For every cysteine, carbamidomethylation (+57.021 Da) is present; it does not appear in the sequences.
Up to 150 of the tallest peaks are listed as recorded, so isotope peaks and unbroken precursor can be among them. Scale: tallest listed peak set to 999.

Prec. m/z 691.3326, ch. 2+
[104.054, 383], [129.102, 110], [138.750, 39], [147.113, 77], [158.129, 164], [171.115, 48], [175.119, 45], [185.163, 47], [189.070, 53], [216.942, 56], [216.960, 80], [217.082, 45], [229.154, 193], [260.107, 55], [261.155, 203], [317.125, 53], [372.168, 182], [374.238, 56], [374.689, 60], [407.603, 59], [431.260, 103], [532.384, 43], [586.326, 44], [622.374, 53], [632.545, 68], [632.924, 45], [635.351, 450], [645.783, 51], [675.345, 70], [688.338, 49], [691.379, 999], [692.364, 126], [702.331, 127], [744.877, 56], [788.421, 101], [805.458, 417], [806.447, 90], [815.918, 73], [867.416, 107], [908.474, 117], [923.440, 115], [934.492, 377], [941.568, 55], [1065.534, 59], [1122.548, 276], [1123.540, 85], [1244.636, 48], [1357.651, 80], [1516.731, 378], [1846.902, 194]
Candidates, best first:
- AGMGMEGIGFGINK (almost certain)
Modified residues: none | Formula: C59H96N16O18S2 | Matched intensity: 40% | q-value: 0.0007 | From protein: Heterogeneous nuclear ribonucleoprotein M (HNRNPM, P52272) | Protein positions: 332-345 | Order not fixed by the main ion series: A1-M3, G7-I8, G9-F10
Peaks accounted for: imm M 104.054 | y1-H2O 129.102 | y1 147.113 | int(GM) 189.070 | b3 260.107 | y2 261.155 | b4 317.125 | y3 374.238 | y4 431.260 | y6 635.351 | y8-NH3 788.421 | y8 805.458 | y9 934.492 | y10 1065.534 | y11 1122.548

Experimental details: Sampled organism(s): Homo sapiens. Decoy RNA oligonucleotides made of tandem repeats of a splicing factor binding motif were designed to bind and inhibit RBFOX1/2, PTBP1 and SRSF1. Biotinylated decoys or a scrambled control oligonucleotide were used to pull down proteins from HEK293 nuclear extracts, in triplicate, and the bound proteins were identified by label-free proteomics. Experimental condition: strain: HEK293; material: nuclear extract; extract: biotinylated RNA oligonucleotide pull-down. The protease used was trypsin. The experiment used Q Exactive as its mass spectrometer. Fragments with a clear isotope pattern were recalculated as singly charged ions.